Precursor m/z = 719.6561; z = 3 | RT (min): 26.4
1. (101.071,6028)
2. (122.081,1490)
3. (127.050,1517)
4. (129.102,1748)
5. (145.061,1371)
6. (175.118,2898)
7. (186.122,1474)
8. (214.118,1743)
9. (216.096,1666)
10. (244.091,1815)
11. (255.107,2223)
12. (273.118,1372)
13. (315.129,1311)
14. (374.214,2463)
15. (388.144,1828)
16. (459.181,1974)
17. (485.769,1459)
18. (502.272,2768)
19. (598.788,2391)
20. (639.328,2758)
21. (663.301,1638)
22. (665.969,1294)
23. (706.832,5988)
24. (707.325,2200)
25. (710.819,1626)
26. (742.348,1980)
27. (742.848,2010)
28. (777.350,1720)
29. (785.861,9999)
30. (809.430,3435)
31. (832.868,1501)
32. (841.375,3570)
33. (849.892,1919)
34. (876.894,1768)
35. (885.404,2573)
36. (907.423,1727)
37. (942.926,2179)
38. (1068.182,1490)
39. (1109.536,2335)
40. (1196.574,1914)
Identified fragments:
101.071	imm. Q
127.050	b(2)-H2O
145.061	b(2)
175.118	y(1)
216.096	internal SQ
244.091	internal QD
255.107	b(3)-H2O
273.118	b(3)
315.129	internal QDA
374.214	y(3)
388.144	b(4)
459.181	b(5)
502.272	y(4)
598.788	y(11) 2+
639.328	y(5)
663.301	y(12) 2+
706.832	y(13) 2+
742.348	y(14) 2+
742.848	y(14) 2+ M+1
777.350	y(15)-NH3 2+
785.861	y(15) 2+
809.430	y(7)
841.375	y(16)-NH3 2+
849.892	y(16) 2+
876.894	y(17)-NH3 2+
885.404	y(17) 2+
942.926	y(18) 2+
1109.536	y(10)
1196.574	y(11)
Call: GSQDAQSASESGNEGLHQAQR
Confidence: secure
Runners-up: none
Modified residues: none
Calculated mass: 2155.9479 Da
Bonds covered: 15 of 20
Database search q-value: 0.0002
Protein match: Uncharacterized protein (AXG93_3751s1080, A0A176W199)
Residues: 59-79
Taxon: Marchantia polymorpha
Precursor neutral mass: 2155.946 Da

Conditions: Taxonomy: Marchantia polymorpha. Conditions of this sample: run type: fraction series; material: thallus with rhizoids; pooled conditions: Tak-1, Tak-2, Mpfer-1, Mpmri-1; extract: strong cation exchange fractionation; fraction: SCX fraction 6. The proteins were cleaved with trypsin. These are HCD spectra acquired on Q Exactive Plus.